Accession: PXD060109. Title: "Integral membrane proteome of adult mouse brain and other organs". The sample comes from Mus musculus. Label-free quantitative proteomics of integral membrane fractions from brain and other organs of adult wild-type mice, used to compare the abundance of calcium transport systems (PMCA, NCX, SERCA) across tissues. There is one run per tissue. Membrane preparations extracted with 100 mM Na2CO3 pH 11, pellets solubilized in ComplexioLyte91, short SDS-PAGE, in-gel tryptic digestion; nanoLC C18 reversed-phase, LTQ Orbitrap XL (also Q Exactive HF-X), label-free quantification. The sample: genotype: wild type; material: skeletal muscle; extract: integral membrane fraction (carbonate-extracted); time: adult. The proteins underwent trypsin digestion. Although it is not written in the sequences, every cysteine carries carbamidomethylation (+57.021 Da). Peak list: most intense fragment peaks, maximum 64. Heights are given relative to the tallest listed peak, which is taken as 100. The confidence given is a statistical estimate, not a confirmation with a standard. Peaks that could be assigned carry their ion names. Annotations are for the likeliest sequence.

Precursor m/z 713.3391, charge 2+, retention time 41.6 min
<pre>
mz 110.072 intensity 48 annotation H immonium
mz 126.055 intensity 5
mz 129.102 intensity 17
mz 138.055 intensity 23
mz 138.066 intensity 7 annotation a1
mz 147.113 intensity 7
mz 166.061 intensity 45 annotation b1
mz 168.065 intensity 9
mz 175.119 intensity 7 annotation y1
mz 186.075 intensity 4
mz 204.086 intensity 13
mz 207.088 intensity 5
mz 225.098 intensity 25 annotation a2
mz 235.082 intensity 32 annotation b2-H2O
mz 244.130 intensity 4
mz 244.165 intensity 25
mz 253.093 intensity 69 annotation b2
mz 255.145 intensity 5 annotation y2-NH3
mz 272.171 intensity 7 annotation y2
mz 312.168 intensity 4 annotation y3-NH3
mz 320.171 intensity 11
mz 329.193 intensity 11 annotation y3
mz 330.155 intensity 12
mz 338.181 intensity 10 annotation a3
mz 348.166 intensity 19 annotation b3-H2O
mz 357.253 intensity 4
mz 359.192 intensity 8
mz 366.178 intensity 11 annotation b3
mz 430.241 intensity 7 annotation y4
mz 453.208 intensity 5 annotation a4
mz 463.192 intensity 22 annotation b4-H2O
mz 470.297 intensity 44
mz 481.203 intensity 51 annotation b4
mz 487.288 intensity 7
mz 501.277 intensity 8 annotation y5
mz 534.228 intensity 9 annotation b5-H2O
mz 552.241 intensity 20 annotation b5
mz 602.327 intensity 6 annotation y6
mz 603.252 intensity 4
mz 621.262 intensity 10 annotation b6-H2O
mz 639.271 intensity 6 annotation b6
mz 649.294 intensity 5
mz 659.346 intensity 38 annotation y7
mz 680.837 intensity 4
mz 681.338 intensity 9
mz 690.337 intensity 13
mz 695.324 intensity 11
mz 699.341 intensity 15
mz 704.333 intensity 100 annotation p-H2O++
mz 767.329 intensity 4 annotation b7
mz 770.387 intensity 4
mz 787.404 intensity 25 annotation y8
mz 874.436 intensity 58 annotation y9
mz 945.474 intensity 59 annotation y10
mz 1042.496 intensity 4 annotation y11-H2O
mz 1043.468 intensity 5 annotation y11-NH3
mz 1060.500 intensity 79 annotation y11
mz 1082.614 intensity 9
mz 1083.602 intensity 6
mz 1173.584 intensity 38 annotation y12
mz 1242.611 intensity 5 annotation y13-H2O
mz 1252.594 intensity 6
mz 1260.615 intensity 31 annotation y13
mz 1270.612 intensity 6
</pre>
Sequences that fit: {"[Formyl]-HSLDASQGTATGPR": "90%"}
Modified residues: formylation on the N-terminus; Precursor error: -0.5 ppm; Matched intensity: 75%; Backbone bonds with an ion: 13 of 13; Precursor neutral mass: 1424.664 Da; Order not shown by the fragments: none